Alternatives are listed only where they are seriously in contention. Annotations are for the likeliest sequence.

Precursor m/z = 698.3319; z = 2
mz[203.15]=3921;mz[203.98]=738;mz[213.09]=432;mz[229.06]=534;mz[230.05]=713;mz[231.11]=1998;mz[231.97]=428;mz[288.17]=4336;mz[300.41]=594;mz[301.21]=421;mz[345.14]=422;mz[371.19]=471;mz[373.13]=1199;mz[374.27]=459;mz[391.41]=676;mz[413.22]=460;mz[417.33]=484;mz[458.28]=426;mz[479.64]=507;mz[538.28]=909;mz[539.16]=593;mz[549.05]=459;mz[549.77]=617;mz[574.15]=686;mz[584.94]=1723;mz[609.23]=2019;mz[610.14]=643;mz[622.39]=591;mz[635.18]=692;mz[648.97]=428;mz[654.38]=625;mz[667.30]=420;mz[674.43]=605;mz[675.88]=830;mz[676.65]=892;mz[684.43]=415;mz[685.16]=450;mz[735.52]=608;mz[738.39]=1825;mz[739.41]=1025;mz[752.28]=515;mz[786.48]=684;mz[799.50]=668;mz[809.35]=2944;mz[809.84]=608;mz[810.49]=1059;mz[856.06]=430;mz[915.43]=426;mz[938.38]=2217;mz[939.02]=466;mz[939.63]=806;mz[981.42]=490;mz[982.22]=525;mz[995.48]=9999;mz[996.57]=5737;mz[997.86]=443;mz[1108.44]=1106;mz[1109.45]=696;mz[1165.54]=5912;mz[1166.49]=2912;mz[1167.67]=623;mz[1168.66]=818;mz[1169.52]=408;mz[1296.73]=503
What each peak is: a2 = 203.15, b2-H2O = 213.09, b2 = 231.11, b3 = 288.17, y3-H2O or a4 = 373.13, b5 = 458.28, y4 = 538.28, y5 = 609.23, y5 isotope = 610.14, y12²⁺ = 648.97, y6 = 738.39, y6 isotope = 739.41, y7 = 809.35, y8 = 938.38, y9 = 995.48, y9 isotope = 996.57, y10 = 1108.44, y10 isotope = 1109.45, y11 = 1165.54, y11 isotope = 1166.49, y12 = 1296.73
Shortlist:
* VMGIGEAEAFSER - firm, 99%
Mods: none
Formula: C59H94N16O21S
Calculated mass: 1394.6500 Da
Precursor error: -0.5 ppm
Bond coverage: 9 of 12
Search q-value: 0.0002
Measured neutral mass: 1394.649 Da
Peptide ends: one end was not made by the enzyme
Residues the ladder does not order: F10-R13

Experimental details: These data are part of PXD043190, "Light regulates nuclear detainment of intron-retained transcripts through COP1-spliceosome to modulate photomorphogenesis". The biological material was derived from Arabidopsis thaliana. Experimental condition: genotype: DCS6 overexpression (YFP tag); treatment: immunoprecipitation bait DCS6 (YFP tag). Enzyme: trypsin. Fragmentation was carried out by HCD, with Orbitrap Fusion as the instrument. Low-resolution MS/MS; allow 0.5 m/z on fragment masses.